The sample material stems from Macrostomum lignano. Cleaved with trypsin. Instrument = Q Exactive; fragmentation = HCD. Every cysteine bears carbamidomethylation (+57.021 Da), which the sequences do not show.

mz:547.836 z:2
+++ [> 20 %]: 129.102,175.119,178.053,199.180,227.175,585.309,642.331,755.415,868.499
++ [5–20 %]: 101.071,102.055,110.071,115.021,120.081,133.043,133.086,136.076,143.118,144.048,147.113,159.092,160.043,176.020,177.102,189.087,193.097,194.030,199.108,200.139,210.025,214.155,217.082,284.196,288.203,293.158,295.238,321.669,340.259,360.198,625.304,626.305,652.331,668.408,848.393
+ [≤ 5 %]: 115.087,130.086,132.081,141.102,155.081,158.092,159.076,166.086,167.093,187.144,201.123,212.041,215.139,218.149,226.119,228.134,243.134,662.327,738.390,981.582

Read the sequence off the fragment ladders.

In neutral form, the 2+ precursor at m/z 547.836 has a mass of 1093.657 Da.

y ladder, read from the C-terminal end, beginning with water plus a proton (19.018):
y1 175.119: +156.101 = R
y3 360.198: +185.079 = a mass that would fit A + N, or G + Q
y5 585.309: +225.111 = a mass that would fit P + Q
y6 642.331: +57.022 = G
y7 755.415: +113.084 = L/I
y8 868.499: +113.084 = L/I
y9 981.582: +113.083 = L/I
Last y -> MH+ (whole peptide): 113.08 = L/I

b series read N-terminus first; origin at a proton (1.007):
b2 227.175: +226.168 = perhaps L/I + L/I
b3 340.259: +113.084 = L/I

Result: LLLLG{225.111}{185.079}R, incomplete where a mass is shown. Any L could be I.

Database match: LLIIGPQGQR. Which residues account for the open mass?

PQ weighs 225.111, for the gap of 225.111.
GQ weighs 185.080, for the gap of 185.079.
The peptide's calculated mass is 1093.661 Da.

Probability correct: 99%
Ions assigned:
- 101.071: Q immonium
- 155.081: internal-GP
- 158.092: y_1-NH3
- 175.119: y_1
- 199.180: a_2
- 226.119: internal-PQ
- 227.175: b_2
- 284.196: internal-IIG
- 293.158: y_5++
- 321.669: y_6++
- 340.259: b_3
- 360.198: y_3
- 585.309: y_5
- 625.304: y_6-NH3
- 642.331: y_6
- 738.390: y_7-NH3
- 755.415: y_7
- 868.499: y_8
- 981.582: y_9